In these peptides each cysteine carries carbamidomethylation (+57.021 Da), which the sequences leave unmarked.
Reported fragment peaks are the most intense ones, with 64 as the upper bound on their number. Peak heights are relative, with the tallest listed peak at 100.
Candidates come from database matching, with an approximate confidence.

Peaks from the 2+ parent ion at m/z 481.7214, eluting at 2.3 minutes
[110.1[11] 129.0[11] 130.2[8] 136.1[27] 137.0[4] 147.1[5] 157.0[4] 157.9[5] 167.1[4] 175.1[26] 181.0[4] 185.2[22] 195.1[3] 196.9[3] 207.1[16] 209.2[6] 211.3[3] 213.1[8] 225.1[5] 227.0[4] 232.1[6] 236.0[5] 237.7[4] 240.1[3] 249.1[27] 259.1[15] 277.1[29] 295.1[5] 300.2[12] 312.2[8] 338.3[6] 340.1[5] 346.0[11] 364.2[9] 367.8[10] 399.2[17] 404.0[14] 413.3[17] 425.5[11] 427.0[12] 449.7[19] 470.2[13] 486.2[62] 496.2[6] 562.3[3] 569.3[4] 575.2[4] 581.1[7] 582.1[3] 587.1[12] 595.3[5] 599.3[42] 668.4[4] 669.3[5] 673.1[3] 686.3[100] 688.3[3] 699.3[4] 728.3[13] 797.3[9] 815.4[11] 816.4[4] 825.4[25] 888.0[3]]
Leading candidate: M(+15.99)ESLSSHR (99%)
Calculated mass: 961.4287 Da; Share of listed intensity explained: 52%; Cleavages seen: 7 of 7; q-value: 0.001; Observed mass: 961.428 Da; Order taken from the database: none
Ions assigned: y1+ at 175.1; y2+ at 312.2; y3+ at 399.2; y4+ at 486.2; y5+ at 599.3; y5++ at 300.2; y6+ at 686.3; y7+ at 815.4; b2+ at 277.1; b3+ at 364.2; y2-NH3+ at 295.1; y6-H2O+ at 668.4; y6-NH3+ at 669.3; y7-H2O+ at 797.3; b2-H2O+ at 259.1; a2+ at 249.1; immonium H at 110.1; y7+ isotope at 816.4

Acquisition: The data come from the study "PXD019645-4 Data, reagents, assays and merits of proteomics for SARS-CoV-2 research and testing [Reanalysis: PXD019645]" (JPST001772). Enzyme used for proteolysis: trypsin. Instrument | Orbitrap Fusion Lumos. Fragment masses are of low resolution, good to about 0.5 m/z.